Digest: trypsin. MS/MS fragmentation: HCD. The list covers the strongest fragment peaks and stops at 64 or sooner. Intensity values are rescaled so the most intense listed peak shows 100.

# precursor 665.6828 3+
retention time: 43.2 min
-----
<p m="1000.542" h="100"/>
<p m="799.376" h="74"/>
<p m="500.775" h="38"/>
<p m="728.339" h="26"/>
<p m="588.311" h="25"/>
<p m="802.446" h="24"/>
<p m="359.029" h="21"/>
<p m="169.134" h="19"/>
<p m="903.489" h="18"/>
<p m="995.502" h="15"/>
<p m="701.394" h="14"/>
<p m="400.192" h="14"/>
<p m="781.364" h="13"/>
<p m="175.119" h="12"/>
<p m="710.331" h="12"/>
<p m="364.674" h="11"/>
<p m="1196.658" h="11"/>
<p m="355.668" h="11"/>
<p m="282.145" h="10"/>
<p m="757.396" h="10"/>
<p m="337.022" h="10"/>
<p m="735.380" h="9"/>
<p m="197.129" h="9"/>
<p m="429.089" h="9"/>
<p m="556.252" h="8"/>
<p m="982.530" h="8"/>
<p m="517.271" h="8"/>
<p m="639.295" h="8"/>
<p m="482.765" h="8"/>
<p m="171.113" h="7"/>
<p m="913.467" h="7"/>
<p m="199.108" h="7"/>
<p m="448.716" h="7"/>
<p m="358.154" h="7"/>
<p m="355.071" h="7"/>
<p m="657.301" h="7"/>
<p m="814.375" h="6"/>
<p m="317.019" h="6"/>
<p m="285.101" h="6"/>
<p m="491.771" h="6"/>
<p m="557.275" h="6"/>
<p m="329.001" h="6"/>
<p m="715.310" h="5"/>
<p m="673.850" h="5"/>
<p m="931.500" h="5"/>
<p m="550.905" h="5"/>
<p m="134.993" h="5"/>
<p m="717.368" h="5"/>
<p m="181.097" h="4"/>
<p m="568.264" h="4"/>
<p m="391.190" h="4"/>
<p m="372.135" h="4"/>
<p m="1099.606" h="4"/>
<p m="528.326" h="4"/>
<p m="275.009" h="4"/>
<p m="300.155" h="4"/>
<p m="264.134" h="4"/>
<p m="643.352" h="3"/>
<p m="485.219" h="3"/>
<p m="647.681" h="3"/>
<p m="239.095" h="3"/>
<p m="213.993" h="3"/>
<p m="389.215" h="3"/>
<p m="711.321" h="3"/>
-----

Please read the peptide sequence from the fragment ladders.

Precursor: m/z 665.6828; charge: 3+; neutral mass: 1994.027 Da.

Starting from water plus a proton (19.018), the y series reads from the C-terminus:
y1 175.119: +156.101 = R
y3 389.215: +214.096 = a gap that may be D + V (this step gives no order)
y4 517.271: +128.056 = Q
y5 588.311: +71.040 = A
y6 701.394: +113.083 = L/I
y7 802.446: +101.052 = T
y8 903.489: +101.043 = T
y9 1000.542: +97.053 = P
y10 1099.606: +99.064 = V
y11 1196.658: +97.052 = P
Last y -> MH+ (whole peptide): 798.38 = a gap of unknown composition

b ions: N-terminus first, starting mass one proton (1.007):
b2 285.101: +284.094 = a gap that may be H + M(+15.99) (this step gives no order)
b3 372.135: +87.034 = S
b4 485.219: +113.084 = L/I
b5 556.252: +71.033 = A
b6 657.301: +101.049 = T
b7 728.339: +71.038 = A
b8 799.376: +71.037 = A
b10 995.502: +196.126 = a gap that may be P + V (this step gives no order)

Sequence with mass gaps: (284.094 Da)SLATAAPVPTTLAQ(214.096 Da)R. L is written for L/I.

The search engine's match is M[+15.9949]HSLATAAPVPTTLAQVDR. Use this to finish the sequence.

M[+15.9949]H weighs 284.094, for the gap of 284.094.
VD weighs 214.095, for the gap of 214.096.
Calculated mass 1994.026 Da; observed 1994.027 Da.

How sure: 99%
Annotated peaks: {"PV-CO internal": 169.134, "PT-CO internal": 171.113, "y1": 175.119, "PT-H2O internal": 181.097, "PV internal": 197.129, "PT internal": 199.108, "PTT-H2O internal": 282.145, "b2": 285.101, "PTT internal": 300.155, "b7-H2O(2+)": 355.668, "b7(2+)": 364.674, "b3": 372.135, "y3": 389.215, "b8-H2O(2+)": 391.190, "b8(2+)": 400.192, "b9(2+)": 448.716, "b4": 485.219, "y9-H2O(2+)": 491.771, "y9(2+)": 500.775, "y4": 517.271, "b5": 556.252, "y5": 588.311, "b6-H2O": 639.295, "b6": 657.301, "y6": 701.394, "b7-H2O": 710.331, "b7": 728.339, "b8-CH4SO": 735.380, "b8-H2O": 781.364, "b8": 799.376, "y7": 802.446, "y8": 903.489, "b10-CH4SO": 931.500, "y9-H2O": 982.530, "b10": 995.502, "y9": 1000.542, "y10": 1099.606, "y11": 1196.658}